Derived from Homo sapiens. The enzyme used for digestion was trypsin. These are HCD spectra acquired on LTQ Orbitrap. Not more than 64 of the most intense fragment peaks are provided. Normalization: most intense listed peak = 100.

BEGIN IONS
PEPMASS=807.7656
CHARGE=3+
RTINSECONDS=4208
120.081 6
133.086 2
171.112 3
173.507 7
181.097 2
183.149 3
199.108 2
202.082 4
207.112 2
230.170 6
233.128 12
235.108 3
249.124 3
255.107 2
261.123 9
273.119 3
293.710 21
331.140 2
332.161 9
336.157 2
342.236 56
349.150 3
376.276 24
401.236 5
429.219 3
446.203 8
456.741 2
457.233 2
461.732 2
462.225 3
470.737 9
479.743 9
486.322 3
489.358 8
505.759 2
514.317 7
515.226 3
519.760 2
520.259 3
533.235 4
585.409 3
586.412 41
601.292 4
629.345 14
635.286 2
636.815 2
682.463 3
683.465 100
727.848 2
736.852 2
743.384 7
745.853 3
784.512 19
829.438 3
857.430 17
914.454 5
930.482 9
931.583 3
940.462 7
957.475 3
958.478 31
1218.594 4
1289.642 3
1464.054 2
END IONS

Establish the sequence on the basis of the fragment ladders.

The neutral mass of the precursor (m/z 807.7656, 3+) is 2420.275 Da.

Reading from the C-terminal end, the y series starts at water plus a proton (19.018):
y1 376.276: +357.258 = K(+229.16)
y2 489.358: +113.082 = L/I
y3 586.412: +97.054 = P
y4 683.465: +97.053 = P
y5 784.512: +101.047 = T
y6 931.583: +147.071 = F
Subtract the last y ion from the whole peptide (MH+): 1489.70 = residues not identified by this step

From the N-terminus, the b series, with one proton (1.007) as its origin:
b2 401.236: +400.229 = a gap, perhaps G + N, after taking off the terminal +229.16
b3 514.317: +113.081 = L/I
b4 629.345: +115.028 = D
b5 743.384: +114.039 = N
b6 857.430: +114.046 = N
b7 958.478: +101.048 = T
b9 1218.594: +260.116 = a gap, perhaps L/I + M(+15.99), or P + Y
b10 1289.642: +71.048 = A

Given the precursor mass, the b ion at 1289.642 and the y ion at 931.583 break bonds that are 201.06 apart: a gap, perhaps N + S

These steps get as far as (400.229 Da)LDNNT(260.116 Da)A(201.06 Da)FTPPLK[TMT6plex], leaving the gaps open. L is written for L/I.

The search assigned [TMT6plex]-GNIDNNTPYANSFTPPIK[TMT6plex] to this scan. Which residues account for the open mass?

[TMT6plex]-GN weighs 400.227, for the gap of 400.229.
PY weighs 260.116, for the gap of 260.116.
NS weighs 201.075, for the gap of 201.06.
Calculated mass 2420.274 Da; observed 2420.275 Da.

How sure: almost certain
Ion assignments: 376.276: y1 +K[TMT6plex] | 489.358: y2 +I | 586.412: y3 +P | 293.710: y3^2 | 683.465: y4 +P | 342.236: y4^2 | 784.512: y5 +T | 931.583: y6 +F | 401.236: b2 +[TMT6plex]-GN | 514.317: b3 +I | 629.345: b4 +D | 743.384: b5 +N | 857.430: b6 +N | 958.478: b7 +T | 1218.594: b9 +PY | 1289.642: b10 +A | 940.462: b7-H2O | 486.322: a3 | 829.438: a6 | 930.482: a7 | 171.112: int(TP-CO) | 181.097: int(TP-H2O) | 199.108: int(TP) | 202.082: int(NS) | 207.112: int(YA-CO) | 233.128: int(PY-CO) | 235.108: int(YA) | 249.124: int(FT) | 255.107: int(ANS-H2O) | 261.123: int(PY) | 273.119: int(ANS) | 332.161: int(PYA) | 336.157: int(SFT) | 349.150: int(YAN) | 446.203: int(PYAN) | 533.235: int(PYANS) | 120.081: F immonium | 230.170: whole tag